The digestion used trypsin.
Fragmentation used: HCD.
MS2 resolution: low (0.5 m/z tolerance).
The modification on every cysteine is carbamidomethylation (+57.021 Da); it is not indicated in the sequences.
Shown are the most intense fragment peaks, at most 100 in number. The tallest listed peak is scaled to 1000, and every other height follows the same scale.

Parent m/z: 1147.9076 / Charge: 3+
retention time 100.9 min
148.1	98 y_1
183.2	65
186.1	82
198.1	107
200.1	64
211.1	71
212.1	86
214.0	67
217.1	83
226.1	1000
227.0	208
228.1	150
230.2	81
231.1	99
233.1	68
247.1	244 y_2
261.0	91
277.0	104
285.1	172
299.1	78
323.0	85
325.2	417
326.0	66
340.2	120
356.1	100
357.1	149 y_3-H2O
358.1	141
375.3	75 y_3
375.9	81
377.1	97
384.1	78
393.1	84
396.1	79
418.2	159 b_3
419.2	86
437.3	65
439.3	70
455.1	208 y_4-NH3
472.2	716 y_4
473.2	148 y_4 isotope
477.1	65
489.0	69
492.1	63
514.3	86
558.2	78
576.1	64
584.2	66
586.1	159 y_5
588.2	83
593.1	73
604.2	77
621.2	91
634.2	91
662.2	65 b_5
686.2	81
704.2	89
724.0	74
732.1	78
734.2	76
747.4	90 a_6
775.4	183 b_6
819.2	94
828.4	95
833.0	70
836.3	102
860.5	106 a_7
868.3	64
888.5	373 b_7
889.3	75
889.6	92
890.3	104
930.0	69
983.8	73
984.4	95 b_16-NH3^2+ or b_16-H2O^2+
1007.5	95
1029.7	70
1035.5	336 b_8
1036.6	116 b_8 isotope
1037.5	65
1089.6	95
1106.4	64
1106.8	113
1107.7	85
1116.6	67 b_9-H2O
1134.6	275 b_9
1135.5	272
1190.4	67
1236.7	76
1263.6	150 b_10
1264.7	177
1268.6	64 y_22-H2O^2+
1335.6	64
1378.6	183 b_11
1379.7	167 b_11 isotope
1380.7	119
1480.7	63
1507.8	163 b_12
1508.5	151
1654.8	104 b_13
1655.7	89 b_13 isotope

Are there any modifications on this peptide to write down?
Yep: oxidation on M13.

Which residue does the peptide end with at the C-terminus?
Glutamate, symbol E.

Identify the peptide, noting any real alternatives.
FNRPFLLFVEDEM[Oxidation]TQTDLFVGQVLNPQVE - secure